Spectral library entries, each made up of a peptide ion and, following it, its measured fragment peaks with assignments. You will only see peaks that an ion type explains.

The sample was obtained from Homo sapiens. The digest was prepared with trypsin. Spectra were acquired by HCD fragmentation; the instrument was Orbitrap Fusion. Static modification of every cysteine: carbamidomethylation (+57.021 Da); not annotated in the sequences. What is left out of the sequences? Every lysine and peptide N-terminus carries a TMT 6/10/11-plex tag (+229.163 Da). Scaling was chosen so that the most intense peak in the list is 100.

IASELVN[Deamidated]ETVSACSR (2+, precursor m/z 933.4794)
```text
x 1523.701, int 32, ion y14
x 1505.700, int 3, ion y14-H2O
x 1452.664, int 18, ion y13
x 1444.765, int 2, ion b12
x 1373.739, int 3, ion b11
x 1365.630, int 7, ion y12
x 1286.701, int 4, ion b10
x 1236.589, int 16, ion y11
x 1187.638, int 6, ion b9
x 1123.505, int 20, ion y10
x 1086.588, int 12, ion b8
x 1024.437, int 64, ion y9
x 1007.415, int 7, ion y9-NH3
x 1006.424, int 5, ion y9-H2O
x 957.546, int 52, ion b7
x 924.473, int 17, ion prec-H2O 2+
x 909.410, int 100, ion y8
x 891.402, int 5, ion y8-H2O
x 842.520, int 40, ion b6
x 814.526, int 4, ion a6
x 780.367, int 17, ion y7
x 743.451, int 40, ion b5
x 715.456, int 5, ion a5
x 679.319, int 4, ion y6
x 630.367, int 38, ion b4
x 602.371, int 7, ion a4
x 580.252, int 8, ion y5
x 563.225, int 4, ion y5-NH3
x 501.323, int 11, ion b3
x 493.220, int 3, ion y4
x 422.180, int 2, ion y3
x 414.291, int 23, ion b2
x 405.154, int 8, ion y3-NH3
x 386.296, int 4, ion a2
x 343.254, int 34, ion b1
x 315.259, int 21, ion a1
x 262.150, int 3, ion y2
x 245.124, int 3, ion y2-NH3
x 230.170, int 36, ion cleaved tag
x 175.119, int 8, ion y1
x 133.043, int 3, ion imm(C(cam))
```
Estimated probability: 0.99

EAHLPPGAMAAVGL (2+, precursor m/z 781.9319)
```text
x 1275.673, int 3, ion b11
x 1204.639, int 2, ion b10
x 1133.598, int 2, ion b9
x 1002.558, int 5, ion b8
x 883.471, int 11, ion y10
x 786.419, int 2, ion y9
x 777.448, int 5, ion b5
x 680.393, int 100, ion b4
x 662.383, int 2, ion b4-H2O
x 652.398, int 11, ion a4
x 638.340, int 32, ion b11 2+
x 602.821, int 62, ion b10 2+
x 567.306, int 90, ion b3
x 539.314, int 7, ion a3
x 525.249, int 19, ion int(PPGAMA)
x 501.782, int 42, ion b8 2+
x 499.231, int 3, ion int(PGAMAA)
x 466.264, int 10, ion b7 2+
x 454.211, int 12, ion int(PPGAM)
x 430.249, int 9, ion b2
x 428.195, int 2, ion int(PGAMA)
x 402.255, int 1, ion a2
x 359.213, int 3, ion b1
x 357.159, int 1, ion int(PGAM)
x 323.171, int 15, ion int(PPGA)
x 288.191, int 2, ion y3
x 274.121, int 3, ion int(AMA)
x 252.134, int 5, ion int(PPG)
x 230.170, int 7, ion cleaved tag
x 226.118, int 2, ion int(PGA)
x 189.123, int 5, ion y2
x 171.113, int 2, ion y2-H2O
x 157.097, int 2, ion int(VG)
x 132.102, int 1, ion y1
x 110.071, int 4, ion imm(H)
x 104.053, int 1, ion imm(M)
```
Estimated probability: 0.99

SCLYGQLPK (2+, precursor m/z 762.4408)
```text
x 1207.676, int 8, ion y8
x 1051.544, int 45, ion b7
x 1047.645, int 3, ion y7
x 1023.554, int 7, ion a7
x 938.460, int 53, ion b6
x 934.556, int 16, ion y6
x 910.466, int 11, ion a6
x 810.406, int 12, ion b5
x 771.492, int 21, ion y5
x 753.928, int 15, ion prec-NH3 2+
x 590.317, int 20, ion b3
x 586.413, int 15, ion y3
x 562.323, int 9, ion a3
x 477.232, int 17, ion b2
x 473.328, int 100, ion y2
x 449.238, int 4, ion a2
x 376.275, int 24, ion y1
x 317.202, int 11, ion b1
x 230.170, int 51, ion cleaved tag
x 136.076, int 6, ion imm(Y)
```
Estimated probability: 0.99